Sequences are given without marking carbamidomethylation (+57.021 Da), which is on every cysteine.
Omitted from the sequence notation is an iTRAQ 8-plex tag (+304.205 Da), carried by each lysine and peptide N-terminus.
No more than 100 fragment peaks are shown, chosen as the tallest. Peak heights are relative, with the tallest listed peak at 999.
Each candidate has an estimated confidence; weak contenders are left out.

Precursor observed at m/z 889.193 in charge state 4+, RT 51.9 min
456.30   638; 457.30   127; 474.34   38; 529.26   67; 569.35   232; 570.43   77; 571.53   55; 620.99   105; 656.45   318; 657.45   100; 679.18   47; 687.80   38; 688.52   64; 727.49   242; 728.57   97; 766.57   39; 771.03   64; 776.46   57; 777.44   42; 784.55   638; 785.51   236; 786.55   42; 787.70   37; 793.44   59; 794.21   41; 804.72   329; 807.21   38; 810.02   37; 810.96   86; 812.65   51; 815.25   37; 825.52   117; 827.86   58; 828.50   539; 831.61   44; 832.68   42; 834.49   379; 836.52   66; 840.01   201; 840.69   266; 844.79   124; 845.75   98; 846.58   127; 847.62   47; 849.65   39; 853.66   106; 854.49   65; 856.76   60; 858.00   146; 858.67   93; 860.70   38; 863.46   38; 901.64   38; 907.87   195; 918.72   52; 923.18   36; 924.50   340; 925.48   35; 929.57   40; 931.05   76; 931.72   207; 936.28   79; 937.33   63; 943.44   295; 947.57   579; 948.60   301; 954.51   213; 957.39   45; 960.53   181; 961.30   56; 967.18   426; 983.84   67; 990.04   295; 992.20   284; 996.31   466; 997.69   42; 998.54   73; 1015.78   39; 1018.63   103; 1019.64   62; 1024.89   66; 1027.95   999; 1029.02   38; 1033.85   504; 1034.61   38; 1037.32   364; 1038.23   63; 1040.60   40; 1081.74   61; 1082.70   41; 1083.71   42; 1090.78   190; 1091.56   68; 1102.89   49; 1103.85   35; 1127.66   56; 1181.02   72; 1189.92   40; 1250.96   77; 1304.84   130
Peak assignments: no assignments
Best hit: unknown
Measured neutral mass: 3552.743 Da

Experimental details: The sample derives from Rattus rattus. Sample conditions: material: INS-1E insulinoma cells; strain: INS-1E. Protein digestion was performed with trypsin. MS instrument: LTQ Orbitrap Velos | fragmentation: CID. MS2 resolution: low (0.5 m/z tolerance).